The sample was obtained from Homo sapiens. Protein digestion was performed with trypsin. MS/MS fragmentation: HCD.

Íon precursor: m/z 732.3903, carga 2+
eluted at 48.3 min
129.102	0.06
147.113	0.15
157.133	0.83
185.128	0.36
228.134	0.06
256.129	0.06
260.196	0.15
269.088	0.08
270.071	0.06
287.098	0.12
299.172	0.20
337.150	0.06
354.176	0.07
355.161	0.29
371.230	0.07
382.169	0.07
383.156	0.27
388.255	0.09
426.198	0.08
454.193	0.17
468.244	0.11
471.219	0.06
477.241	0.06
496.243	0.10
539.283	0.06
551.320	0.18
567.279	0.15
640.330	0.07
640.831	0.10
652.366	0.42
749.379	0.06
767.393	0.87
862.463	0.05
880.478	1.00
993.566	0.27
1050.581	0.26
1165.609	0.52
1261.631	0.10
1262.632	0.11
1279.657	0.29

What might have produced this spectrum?
AINN(deam)GLLDTYQLK
Confidence: 99%

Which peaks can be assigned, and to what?
m/z 129.102: y1-H2O
m/z 147.113: y1
m/z 157.133: a2
m/z 185.128: b2
m/z 228.134: int IN
m/z 260.196: y2
m/z 287.098: int NN(deam)G
m/z 299.172: b3
m/z 371.230: y3-NH3
m/z 388.255: y3
m/z 454.193: b5-NH3
m/z 471.219: b5
m/z 551.320: y4
m/z 567.279: b6-NH3
m/z 640.330: y11^2
m/z 640.831: y11^2+i
m/z 652.366: y5
m/z 749.379: y6-H2O
m/z 767.393: y6
m/z 862.463: y7-H2O
m/z 880.478: y7
m/z 993.566: y8
m/z 1050.581: y9
m/z 1165.609: y10
m/z 1261.631: y11-H2O
m/z 1262.632: y11-NH3
m/z 1279.657: y11

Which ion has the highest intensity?
Peak at m/z 880.478, assigned y7: the last 7 residues (LDTYQLK), charge 1+.

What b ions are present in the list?
b2, b3 and b5.

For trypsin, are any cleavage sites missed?
Missed sites: 0.

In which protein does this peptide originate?
FAD-dependent oxidoreductase domain-containing protein 2 (FOXRED2, Q8IWF2), residues 261 to 273.